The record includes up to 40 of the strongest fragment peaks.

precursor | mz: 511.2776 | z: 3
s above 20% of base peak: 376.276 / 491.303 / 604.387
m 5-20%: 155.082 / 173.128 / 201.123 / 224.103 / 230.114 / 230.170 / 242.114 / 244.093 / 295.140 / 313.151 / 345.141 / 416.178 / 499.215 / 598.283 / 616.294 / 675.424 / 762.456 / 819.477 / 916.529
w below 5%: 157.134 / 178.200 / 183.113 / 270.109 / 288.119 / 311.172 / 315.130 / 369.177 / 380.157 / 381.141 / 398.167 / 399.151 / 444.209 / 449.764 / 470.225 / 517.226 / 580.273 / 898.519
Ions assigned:
y1 376.276
y2 491.303
y3 604.387
y4 675.424
y5 762.456
y6 819.477
y7 916.529
b2 201.123
b4 444.209
b6 616.294
y7-H2O 898.519
y7-H2O²⁺ 449.764
b2-H2O 183.113
b3-H2O 311.172
b6-H2O 598.283
a2 173.128
int PG 155.082
int PGS-H2O 224.103
int TQ 230.114
int PGS 242.114
int QD 244.093
int DAT-H2O 270.109
int DAT 288.119
int PGSA 313.151
int QDA 315.130
int TQD 345.141
int TQDA 416.178
whole tag 230.170
Ranked matches: {"VTQDATPGSALDK[+229.1629]": "99%"}
Theoretical neutral mass: 1530.8092 Da | Bonds covered: 9 of 12 | Organism: Mus musculus | Observed mass: 1530.811 Da

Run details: This one is from Mus musculus. Sample conditions: run type: fraction series; material: liver; genotype: Hlcs floxed; time: 24 h fasted; tmt mix: eGFP-injected control and iCre-injected Hlcs liver knockout; fraction: 9. Enzyme: trypsin. Fragment spectra were generated by HCD and measured on Orbitrap Fusion Lumos.